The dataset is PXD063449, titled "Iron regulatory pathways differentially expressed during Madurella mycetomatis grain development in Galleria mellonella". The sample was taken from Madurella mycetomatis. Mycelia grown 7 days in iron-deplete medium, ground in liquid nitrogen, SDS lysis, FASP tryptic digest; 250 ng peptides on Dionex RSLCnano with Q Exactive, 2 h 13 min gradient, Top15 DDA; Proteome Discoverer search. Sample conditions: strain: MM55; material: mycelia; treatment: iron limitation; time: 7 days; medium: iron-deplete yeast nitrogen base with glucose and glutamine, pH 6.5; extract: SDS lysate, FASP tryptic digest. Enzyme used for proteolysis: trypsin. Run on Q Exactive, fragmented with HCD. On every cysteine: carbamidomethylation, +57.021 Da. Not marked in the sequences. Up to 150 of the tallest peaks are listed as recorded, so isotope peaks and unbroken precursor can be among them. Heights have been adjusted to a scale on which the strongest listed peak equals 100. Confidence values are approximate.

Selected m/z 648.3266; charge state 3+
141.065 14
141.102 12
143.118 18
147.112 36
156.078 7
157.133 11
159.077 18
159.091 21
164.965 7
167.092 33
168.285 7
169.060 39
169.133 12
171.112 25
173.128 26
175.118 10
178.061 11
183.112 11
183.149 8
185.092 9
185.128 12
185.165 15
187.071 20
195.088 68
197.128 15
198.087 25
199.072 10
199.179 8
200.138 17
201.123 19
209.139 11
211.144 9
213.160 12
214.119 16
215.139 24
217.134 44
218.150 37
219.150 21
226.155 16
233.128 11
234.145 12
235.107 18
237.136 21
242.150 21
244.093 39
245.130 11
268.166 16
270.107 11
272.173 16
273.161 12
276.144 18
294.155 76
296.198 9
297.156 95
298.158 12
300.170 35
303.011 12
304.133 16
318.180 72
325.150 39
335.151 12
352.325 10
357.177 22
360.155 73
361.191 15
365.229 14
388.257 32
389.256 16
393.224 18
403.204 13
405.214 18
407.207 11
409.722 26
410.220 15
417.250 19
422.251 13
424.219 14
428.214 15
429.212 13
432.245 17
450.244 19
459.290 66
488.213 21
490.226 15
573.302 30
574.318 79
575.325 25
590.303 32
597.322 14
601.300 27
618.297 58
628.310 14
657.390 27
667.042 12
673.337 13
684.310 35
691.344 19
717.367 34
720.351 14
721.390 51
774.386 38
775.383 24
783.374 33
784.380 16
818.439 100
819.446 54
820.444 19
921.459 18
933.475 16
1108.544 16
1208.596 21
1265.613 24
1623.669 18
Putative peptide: EGGVVGHVGFADPFDAGLAK 99%
Calculated monoisotopic mass: 1941.9585 Da
Precursor mass error: -0.3 ppm
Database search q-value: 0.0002
Protein: S-methyl-5'-thioadenosine phosphorylase (MMYC01_200030, A0A150ASM9)
Organism: Madurella mycetomatis
Specificity: one end was not made by the enzyme
Identified fragments: y1 (147.112); a2 (159.077); b2-H2O (169.060); b2 (187.071); y2-H2O (200.138); y2-NH3 (201.123); int. GGV (214.119); y2 (218.150); int. AGL (242.150); b3 (244.093); int. VGH (294.155); b4-H2O (325.150); int. DAGL (357.177); int. DPF (360.155); y7(2+) (361.191); y4 (388.257); int. VVGH (393.224); y8(2+) (409.722); y8(2+) M+1 (410.220); b5-H2O (424.219); y5 (459.290); int. PFDAG (488.213); y6 (574.318); y6 M+1 (575.325); int. PFDAGL (601.300); b7-H2O (618.297); b8-H2O (717.367); y7 (721.390); b9-H2O (774.386); b9-H2O M+1 (775.383); y8 (818.439); y8 M+1 (819.446); y8 M+2 (820.444); b10-H2O (921.459); y9 (933.475); y12 (1208.596)